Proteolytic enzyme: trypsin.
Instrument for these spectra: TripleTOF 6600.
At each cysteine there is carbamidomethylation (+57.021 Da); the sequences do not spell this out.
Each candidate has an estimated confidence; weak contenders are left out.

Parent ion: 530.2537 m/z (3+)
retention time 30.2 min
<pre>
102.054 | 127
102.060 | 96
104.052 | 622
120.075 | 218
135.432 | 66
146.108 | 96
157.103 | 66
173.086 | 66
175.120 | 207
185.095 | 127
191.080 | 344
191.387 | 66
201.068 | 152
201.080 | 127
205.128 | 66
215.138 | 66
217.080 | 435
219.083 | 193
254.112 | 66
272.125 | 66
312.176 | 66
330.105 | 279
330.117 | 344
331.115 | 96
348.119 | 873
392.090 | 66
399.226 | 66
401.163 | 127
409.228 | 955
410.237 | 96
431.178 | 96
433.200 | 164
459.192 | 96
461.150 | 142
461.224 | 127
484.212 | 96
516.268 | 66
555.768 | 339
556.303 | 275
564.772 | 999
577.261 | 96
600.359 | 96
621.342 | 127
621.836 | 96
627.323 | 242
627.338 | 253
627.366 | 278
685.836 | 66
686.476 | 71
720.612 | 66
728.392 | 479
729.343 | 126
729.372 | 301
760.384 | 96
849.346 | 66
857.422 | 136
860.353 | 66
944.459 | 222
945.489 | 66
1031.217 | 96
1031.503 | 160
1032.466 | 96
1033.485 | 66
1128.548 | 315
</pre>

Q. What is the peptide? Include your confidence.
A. {"MSEIPSSETAFPHR": "99%"}

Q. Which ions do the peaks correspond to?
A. y1 (175.12), y2 (312.18), y3 (409.23), y4 (556.30), y5 (627.34), y6 (728.39), y7 (857.42), y8 (944.46), y9 (1031.50), y9++ (516.27), y10 (1128.55), y10++ (564.77), y11++ (621.34), y12++ (685.84), y13++ (729.34), b2 (219.08), b3 (348.12), b4 (461.22), b10 (1033.49), y10-H2O++ (555.77), b2-H2O (201.07), b3-H2O (330.12), a2 (191.08), internal PS (185.10), internal SE (217.08), internal PSS-H2O (254.11), internal PSS (272.13), internal PSSE (401.16), Imm-E (102.05), Imm-M (104.05), b3-H2O 13C (331.12), y3 13C (410.24), y11++ 13C (621.84)

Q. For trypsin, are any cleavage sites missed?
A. No missed cleavages.

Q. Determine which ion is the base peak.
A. The peak at m/z 564.772 comes from y10++, that is, the last 10 residues (PSSETAFPHR), charge 2+.

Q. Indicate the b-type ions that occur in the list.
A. b2, b3, b4 and b10.